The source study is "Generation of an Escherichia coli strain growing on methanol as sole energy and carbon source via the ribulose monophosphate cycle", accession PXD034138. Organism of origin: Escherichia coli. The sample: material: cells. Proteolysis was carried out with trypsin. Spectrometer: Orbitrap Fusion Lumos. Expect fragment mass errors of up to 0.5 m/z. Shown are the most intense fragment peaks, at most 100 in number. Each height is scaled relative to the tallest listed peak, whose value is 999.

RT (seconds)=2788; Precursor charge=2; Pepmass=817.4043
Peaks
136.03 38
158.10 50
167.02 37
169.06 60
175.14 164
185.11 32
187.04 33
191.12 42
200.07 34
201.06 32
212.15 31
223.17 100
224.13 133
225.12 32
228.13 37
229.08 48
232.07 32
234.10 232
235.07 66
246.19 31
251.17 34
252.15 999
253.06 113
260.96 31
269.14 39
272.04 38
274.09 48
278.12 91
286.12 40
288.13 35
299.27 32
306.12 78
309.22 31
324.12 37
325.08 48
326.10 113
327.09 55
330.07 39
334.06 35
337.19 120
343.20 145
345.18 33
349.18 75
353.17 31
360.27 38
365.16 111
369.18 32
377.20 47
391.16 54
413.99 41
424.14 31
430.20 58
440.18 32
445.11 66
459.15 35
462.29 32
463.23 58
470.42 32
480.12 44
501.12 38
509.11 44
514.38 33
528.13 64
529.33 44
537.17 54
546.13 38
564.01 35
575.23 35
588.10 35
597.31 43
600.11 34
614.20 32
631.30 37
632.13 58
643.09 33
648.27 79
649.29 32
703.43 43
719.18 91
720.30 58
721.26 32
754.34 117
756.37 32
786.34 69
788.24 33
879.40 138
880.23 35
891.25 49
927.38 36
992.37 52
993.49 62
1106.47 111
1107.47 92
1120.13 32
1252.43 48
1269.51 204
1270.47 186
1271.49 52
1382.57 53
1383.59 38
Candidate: GGHIYNIC(+57.02)APAHPAR
Match confidence: 99%
Alternative assignments: -
Mods: carbamidomethylation on C8 | Formula: C71H108N24O19S | Calculated monoisotopic mass: 1632.7943 Da | Mass error: -0.2 ppm | Share of listed intensity explained: 53% | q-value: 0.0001 | Protein match: Protein YeeZ (yeeZ, P0AD13) | Position in protein: 206-220 | Precursor neutral mass: 1632.794 Da
Marked peaks: 136.03 -> immonium Y, 158.10 -> y1-NH3+, 175.14 -> y1+, 224.13 -> a3+, 228.13 -> y2-H2O+, 229.08 -> y2-NH3+, 234.10 -> b3-H2O+, 246.19 -> y2+, 252.15 -> b3+, 326.10 -> y3-NH3+, 337.19 -> a4+, 343.20 -> y3+, 365.16 -> b4+, 462.29 -> y4-H2O+, 463.23 -> y4-NH3+, 480.12 -> y4+, 528.13 -> b5+, 614.20 -> a6+, 631.30 -> y6-NH3+, 648.27 -> y6+, 649.29 -> y6+ M+1, 719.18 -> y7+, 879.40 -> y8+, 880.23 -> y8+ M+1, 992.37 -> y9+, 1106.47 -> y10+, 1107.47 -> y10+ M+1, 1269.51 -> y11+, 1270.47 -> y11+ M+1, 1382.57 -> y12+, 1383.59 -> y12+ M+1